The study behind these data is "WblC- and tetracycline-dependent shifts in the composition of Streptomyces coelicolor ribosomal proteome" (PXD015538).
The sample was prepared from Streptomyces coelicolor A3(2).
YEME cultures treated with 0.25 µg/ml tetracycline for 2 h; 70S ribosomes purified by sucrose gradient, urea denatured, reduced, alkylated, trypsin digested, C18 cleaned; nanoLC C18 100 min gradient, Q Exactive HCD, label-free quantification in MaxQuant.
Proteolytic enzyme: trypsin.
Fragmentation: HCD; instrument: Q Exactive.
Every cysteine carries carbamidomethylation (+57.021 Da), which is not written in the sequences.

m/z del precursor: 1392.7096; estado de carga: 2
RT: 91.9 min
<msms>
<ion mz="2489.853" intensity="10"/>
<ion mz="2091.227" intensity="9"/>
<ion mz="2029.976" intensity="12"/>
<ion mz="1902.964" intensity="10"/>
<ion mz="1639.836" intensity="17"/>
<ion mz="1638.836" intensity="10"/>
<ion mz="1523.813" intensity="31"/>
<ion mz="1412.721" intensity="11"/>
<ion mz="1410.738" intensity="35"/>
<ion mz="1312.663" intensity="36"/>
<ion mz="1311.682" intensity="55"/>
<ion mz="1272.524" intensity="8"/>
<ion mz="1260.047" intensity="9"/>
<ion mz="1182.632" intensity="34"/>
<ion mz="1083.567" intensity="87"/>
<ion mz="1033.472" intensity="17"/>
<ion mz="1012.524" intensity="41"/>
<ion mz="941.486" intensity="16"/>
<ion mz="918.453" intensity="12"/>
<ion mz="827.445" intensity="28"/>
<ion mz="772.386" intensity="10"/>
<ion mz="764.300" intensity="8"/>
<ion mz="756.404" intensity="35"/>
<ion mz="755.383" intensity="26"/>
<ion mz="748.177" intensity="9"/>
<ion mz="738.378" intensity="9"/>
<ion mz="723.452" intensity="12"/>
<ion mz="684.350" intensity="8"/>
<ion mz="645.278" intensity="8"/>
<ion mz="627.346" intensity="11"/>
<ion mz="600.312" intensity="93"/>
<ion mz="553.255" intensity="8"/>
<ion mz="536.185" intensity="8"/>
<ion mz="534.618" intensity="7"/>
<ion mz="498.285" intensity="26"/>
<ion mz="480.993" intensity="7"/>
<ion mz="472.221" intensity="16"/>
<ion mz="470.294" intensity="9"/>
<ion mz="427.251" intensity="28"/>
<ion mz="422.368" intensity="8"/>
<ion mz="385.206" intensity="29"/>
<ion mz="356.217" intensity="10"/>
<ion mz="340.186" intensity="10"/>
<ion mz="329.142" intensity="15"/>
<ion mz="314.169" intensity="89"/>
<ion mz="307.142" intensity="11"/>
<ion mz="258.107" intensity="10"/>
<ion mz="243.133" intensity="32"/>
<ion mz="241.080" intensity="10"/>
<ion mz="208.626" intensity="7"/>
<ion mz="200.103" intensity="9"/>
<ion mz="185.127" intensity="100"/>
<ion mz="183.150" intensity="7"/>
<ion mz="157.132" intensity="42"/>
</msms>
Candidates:
1. ALELAQEYDLDLVEVAANARPPVCK (0.99)
Mods: only the fixed ones | Molecular formula: C122H198N32O40S | Calculated mass: 2783.4164 Da | Precursor error: -4.2 ppm | Bonds covered: 19 of 24 | Residues whose order the peaks leave open: A1-L2, Q6-E7, P21-V23, C24-K25
Fragment annotation: a2 = 157.13, b2 = 185.13, internal AQ = 200.10, internal LE = 243.13, internal QE = 258.11, y2 = 307.14, b3 = 314.17, internal AQE = 329.14, internal LEL = 356.22, b4 = 427.25, a5 = 470.29, b5 = 498.29, y5 = 600.31, b7 = 755.38, y6 = 756.40, y7 = 827.45, b8 = 918.45, y8 = 941.49, y9 = 1012.52, b9 = 1033.47, y10 = 1083.57, y11 = 1182.63, y12 = 1311.68, y13 = 1410.74, y14 = 1523.81, y15 = 1638.84, y15 M+1 = 1639.84